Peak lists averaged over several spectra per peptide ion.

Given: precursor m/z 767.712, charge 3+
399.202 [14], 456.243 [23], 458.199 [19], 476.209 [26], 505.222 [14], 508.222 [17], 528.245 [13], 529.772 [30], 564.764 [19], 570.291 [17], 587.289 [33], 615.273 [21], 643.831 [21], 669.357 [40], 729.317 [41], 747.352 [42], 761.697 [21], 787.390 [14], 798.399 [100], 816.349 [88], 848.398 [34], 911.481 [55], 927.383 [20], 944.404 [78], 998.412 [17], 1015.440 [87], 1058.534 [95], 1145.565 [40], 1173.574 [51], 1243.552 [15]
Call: RNPTTVELFDIAQSNSEHSR [99%]
Share of listed intensity explained: 79%
Stretches of unproven order: R1-T5, H18-R20
Peak identities: 399.202 [y3]; 456.243 [b8++]; 505.222 [internal ELFD]; 508.222 [y9++]; 528.245 [y4]; 529.772 [b9++]; 564.764 [y10++]; 570.291 [b5]; 587.289 [b10++]; 615.273 [y5]; 643.831 [b11++]; 669.357 [b6]; 729.317 [y6]; 761.697 [precursor-H2O+++]; 798.399 [b7]; 816.349 [y7]; 911.481 [b8]; 927.383 [y8-NH3]; 944.404 [y8]; 998.412 [y9-NH3]; 1015.440 [y9]; 1145.565 [a10]; 1173.574 [b10]; 1243.552 [y11]

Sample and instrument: This one is from Zea mays. Dissociation method: CID.